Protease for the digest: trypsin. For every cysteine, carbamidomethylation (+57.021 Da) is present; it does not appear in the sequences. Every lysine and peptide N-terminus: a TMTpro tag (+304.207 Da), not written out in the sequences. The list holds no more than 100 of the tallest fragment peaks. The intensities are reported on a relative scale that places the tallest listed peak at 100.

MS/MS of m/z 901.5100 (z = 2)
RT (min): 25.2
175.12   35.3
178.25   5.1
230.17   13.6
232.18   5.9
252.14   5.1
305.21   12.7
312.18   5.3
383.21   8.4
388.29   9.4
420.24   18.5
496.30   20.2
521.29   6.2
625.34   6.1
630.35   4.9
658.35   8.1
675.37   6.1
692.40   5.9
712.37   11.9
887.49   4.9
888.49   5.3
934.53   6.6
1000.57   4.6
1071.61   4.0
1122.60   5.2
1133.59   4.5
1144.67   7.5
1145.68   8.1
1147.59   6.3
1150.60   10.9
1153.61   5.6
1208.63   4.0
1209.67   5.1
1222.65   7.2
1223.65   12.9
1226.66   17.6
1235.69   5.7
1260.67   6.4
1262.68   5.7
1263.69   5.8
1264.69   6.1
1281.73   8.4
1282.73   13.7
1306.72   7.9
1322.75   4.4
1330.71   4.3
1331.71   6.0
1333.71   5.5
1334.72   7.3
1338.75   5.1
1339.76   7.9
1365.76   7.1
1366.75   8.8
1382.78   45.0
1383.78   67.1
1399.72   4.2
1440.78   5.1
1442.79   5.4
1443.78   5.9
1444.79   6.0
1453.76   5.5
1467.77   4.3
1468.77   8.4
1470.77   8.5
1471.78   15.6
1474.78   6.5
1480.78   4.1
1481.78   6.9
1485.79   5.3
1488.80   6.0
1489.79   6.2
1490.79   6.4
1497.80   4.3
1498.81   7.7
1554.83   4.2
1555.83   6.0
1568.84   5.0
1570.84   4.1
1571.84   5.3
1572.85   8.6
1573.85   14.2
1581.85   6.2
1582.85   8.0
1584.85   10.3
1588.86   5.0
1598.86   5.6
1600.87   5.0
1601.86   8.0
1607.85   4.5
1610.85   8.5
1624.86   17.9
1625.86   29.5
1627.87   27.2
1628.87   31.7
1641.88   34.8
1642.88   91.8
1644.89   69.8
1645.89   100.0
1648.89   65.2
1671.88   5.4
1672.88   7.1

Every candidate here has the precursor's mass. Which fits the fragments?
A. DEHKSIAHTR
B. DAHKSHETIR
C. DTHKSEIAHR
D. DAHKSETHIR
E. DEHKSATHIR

Candidate C: DTHKSEIAHR. Matching b and y ions: 3 for A, 3 for B, 13 for C, 3 for D and 3 for E.

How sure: 0.99
Labelled peaks: 175.12 -> y1, 312.18 -> y2, 383.21 -> y3, 496.30 -> y4, 625.34 -> y5, 712.37 -> y6, 1144.67 -> y7, 1281.73 -> y8, 1382.78 -> y9, 420.24 -> b1, 521.29 -> b2, 658.35 -> b3, 1306.72 -> b6, 1264.69 -> y8-NH3, 1365.76 -> y9-NH3, 630.35 -> a3, 305.21 -> intact tag, 1145.68 -> y7 isotope, 1366.75 -> y9-NH3 isotope, 1383.78 -> y9 isotope